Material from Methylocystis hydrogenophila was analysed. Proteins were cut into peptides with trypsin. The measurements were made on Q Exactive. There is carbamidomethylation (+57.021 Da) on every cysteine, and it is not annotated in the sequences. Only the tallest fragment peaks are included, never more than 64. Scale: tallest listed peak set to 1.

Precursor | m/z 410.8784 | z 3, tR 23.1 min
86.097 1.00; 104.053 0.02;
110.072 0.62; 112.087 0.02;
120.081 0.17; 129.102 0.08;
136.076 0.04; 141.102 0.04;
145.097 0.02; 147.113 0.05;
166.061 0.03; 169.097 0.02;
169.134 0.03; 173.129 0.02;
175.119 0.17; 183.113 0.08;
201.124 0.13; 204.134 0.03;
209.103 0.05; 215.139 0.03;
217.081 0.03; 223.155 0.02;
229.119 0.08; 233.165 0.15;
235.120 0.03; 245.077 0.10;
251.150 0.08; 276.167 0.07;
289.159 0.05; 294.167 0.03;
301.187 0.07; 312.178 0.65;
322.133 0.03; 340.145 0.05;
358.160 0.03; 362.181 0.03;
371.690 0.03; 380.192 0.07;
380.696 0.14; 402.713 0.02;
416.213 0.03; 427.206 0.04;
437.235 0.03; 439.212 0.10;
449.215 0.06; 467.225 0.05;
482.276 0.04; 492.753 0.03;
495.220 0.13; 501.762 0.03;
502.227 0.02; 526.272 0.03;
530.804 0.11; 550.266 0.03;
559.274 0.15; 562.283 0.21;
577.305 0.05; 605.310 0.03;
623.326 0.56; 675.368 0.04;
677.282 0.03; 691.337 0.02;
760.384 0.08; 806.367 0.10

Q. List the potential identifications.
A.
* LDEIHPVDHR (confident, 99%)

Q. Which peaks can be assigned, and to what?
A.
86.097 immonium L/I
110.072 immonium H
112.087 immonium R-NH3
175.119 y1
201.124 a2
217.081 int DE-CO
223.155 int IH-CO
229.119 b2
235.120 int HP
245.077 int DE
251.150 int IH
294.167 y2-H2O
312.178 y2
340.145 b3-H2O
358.160 b3
362.181 int EIH-H2O
371.690 y6-H2O(2+)
380.192 int EIH
380.696 y6(2+)
402.713 b7(2+)
427.206 y3
437.235 y7(2+)
449.215 int HPVD
492.753 y8-H2O(2+)
495.220 int DEIH
501.762 y8(2+)
526.272 y4
550.266 y9-H2O(2+)
559.274 y9(2+)
605.310 y5-H2O
623.326 y5
760.384 y6

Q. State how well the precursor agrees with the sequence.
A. With a calculated m/z of 410.8790, the error comes to -1.6 ppm.

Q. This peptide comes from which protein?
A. Uptake hydrogenase large subunit (EHO51_17480, A0A3G8MAN2, Methylocystis rosea), residues 356 to 365.

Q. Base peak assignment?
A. m/z 86.097 is assigned as immonium L/I, that is, the immonium ion of leucine or isoleucine.